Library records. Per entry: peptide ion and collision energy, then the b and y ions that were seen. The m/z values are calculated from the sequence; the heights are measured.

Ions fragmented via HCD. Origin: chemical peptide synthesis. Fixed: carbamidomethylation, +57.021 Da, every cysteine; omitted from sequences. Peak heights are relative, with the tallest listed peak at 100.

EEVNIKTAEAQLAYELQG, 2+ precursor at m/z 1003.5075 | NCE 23
[204.0979,59] <y2>
[259.0925,10] <b2>
[317.1819,55] <y3>
[358.1609,8] <b3>
[446.2245,24] <y4>
[472.2038,11] <b4>
[585.2878,30] <b5>
[607.3066,23] <b11++>
[609.2878,32] <y5>
[663.8486,40] <b12++>
[680.3250,16] <y6>
[699.3672,81] <b13++>
[713.3828,5] <b6>
[780.8989,38] <b14++>
[793.4091,13] <y7>
[814.4305,10] <b7>
[824.9307,2] <y15++>
[845.4202,100] <b15++>
[874.4649,3] <y16++>
[885.4677,12] <b8>
[901.9622,29] <b16++>
[921.4677,11] <y8>
[965.9915,26] <b17++>
[992.5048,7] <y9>
[1014.5102,21] <b9>
[1085.5474,15] <b10>
[1121.5474,2] <y10>
[1213.6060,26] <b11>
[1293.6321,2] <y12>
[1326.6899,32] <b12>
[1397.7271,43] <b13>
[1421.7271,9] <y13>
[1534.8112,2] <y14>
[1560.7904,23] <b14>
[1648.8541,2] <y15>
[1689.8330,22] <b15>
[1802.9171,14] <b16>

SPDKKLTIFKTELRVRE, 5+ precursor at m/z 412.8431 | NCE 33
[148.0604,9] <y1>
[185.0921,13] <b2>
[300.1190,10] <b3>
[335.2001,2] <b6++>
[336.7112,44] <y5++>
[393.2278,5] <y9+++>
[401.2325,17] <y6++>
[403.2299,4] <y3>
[430.9225,2] <y10+++>
[451.7563,79] <y7++>
[464.6050,5] <y11+++>
[502.2997,5] <y12+++>
[515.8002,64] <b9++>
[544.9980,8] <y13+++>
[586.3488,3] <b15+++>
[587.6964,7] <y14+++>
[589.3380,100] <y9++>
[626.0387,6] <y15+++>
[645.8801,26] <y10++>
[696.4039,25] <y11++>
[752.9459,20] <y12++>
[816.9934,8] <y13++>

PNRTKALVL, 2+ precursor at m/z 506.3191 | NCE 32
[132.1019,9] <y1>
[212.1030,4] <b2>
[231.1703,30] <y2>
[299.1770,6] <b5++>
[334.6956,22] <b6++>
[368.2041,6] <b3>
[391.2376,100] <b7++>
[440.7718,100] <b8++>
[469.2518,4] <b4>
[597.3467,24] <b5>
[668.3839,41] <b6>
[781.4679,67] <b7>
[800.5353,2] <y7>
[880.5363,7] <b8>
[914.5782,4] <y8>

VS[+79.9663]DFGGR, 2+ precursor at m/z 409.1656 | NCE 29
[175.1190,16] <y1>
[218.6188,4] <y4++>
[232.1404,7] <y2>
[267.0740,3] <b2>
[276.1323,2] <y5++>
[289.1619,38] <y3>
[436.2303,100] <y4>
[551.2573,21] <y5>
[718.2556,7] <y6>